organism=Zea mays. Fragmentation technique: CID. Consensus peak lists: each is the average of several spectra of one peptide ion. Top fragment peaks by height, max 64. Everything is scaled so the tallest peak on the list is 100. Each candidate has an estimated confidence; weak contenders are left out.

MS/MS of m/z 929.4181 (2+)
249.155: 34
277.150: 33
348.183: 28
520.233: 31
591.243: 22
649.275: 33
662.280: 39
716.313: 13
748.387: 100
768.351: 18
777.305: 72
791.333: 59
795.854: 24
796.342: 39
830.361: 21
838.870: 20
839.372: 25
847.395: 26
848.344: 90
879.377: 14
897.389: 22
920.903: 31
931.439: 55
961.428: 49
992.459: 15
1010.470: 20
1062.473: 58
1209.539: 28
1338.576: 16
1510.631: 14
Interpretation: YLAGDEFTLADANHASY 0.99
PTMs: none | Elemental formula: C83H116N20O29 | Share of listed intensity explained: 77%
Peak labels: a2 249.155; b2 277.150; b3 348.183; b5 520.233; y5 591.243; b6 649.275; y6 662.280; a7 768.351; y7 777.305; y15^2 791.333; b7 796.342; b16^2 838.870; y16-17^2 839.372; y8 848.344; b8-18 879.377; b8 897.389; precursor-17^2 920.903; y9 961.428; b9-18 992.459; b9 1010.470; y10 1062.473; y11 1209.539; y12 1338.576; y14 1510.631